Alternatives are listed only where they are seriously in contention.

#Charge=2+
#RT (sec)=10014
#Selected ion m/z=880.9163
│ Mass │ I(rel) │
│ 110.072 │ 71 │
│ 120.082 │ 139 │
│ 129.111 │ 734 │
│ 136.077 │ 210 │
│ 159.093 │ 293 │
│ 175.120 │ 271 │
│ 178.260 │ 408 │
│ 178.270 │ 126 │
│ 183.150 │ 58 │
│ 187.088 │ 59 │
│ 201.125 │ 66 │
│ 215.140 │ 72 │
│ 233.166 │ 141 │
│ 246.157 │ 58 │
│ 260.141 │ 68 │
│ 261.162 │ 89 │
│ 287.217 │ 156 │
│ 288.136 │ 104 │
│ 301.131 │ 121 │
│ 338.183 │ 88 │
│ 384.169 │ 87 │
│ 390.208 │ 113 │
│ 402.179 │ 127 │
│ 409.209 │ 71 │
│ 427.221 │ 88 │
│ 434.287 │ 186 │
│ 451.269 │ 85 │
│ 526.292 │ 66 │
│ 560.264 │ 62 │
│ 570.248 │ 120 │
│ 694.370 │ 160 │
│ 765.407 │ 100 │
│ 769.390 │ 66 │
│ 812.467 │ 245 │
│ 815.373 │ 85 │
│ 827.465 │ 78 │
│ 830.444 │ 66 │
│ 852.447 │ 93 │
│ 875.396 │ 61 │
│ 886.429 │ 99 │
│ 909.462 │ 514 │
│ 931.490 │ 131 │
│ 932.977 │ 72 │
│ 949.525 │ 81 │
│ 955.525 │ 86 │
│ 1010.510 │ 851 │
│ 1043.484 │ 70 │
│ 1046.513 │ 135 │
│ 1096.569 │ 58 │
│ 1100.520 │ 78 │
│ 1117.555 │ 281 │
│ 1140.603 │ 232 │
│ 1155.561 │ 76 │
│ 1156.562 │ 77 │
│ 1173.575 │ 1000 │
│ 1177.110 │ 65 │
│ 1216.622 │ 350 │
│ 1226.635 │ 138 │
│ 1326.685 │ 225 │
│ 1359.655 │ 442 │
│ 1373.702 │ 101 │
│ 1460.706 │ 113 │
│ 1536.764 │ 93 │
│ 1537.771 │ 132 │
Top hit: GGWTWYTGSAGWLYR - 0.99
Mods: none; Elemental formula: C85H109N21O21; Error: +4.2 ppm; Bonds covered: 11 of 14; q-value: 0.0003; Protein: Beta-1,2-glucan production associated transmembrane protein (ndvB, Q2K345); Position in protein: 2739-2753; Taxon: Rhizobium etli; Observed mass: 1759.818 Da; Order not shown by the fragments: G1-W3, G11-W12
Peak labels: 136.08 is imm Y | 159.09 is imm W | 175.12 is y1 | 260.14 is int WT-CO | 288.14 is int WT | 301.13 is b3 | 338.18 is y2 | 384.17 is b4-H2O | 402.18 is b4 | 451.27 is y3 | 570.25 is b5-H2O | 694.37 is y5 | 765.41 is y6 | 852.45 is y7 | 909.46 is y8 | 1010.51 is y9 | 1155.56 is y10-H2O | 1156.56 is y10-H2O 13C | 1173.58 is y10 | 1359.66 is y11 | 1460.71 is y12

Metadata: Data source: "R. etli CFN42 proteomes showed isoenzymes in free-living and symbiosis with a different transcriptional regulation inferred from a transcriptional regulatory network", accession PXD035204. The sample was sourced from Rhizobium etli CFN 42. Sample conditions: strain: CFN42; material: bacteroids from root nodules; setting: symbiosis with Phaseolus vulgaris; time: 18 days post-inoculation. Digestion enzyme: trypsin. Instrument: LTQ (fragmentation by HCD).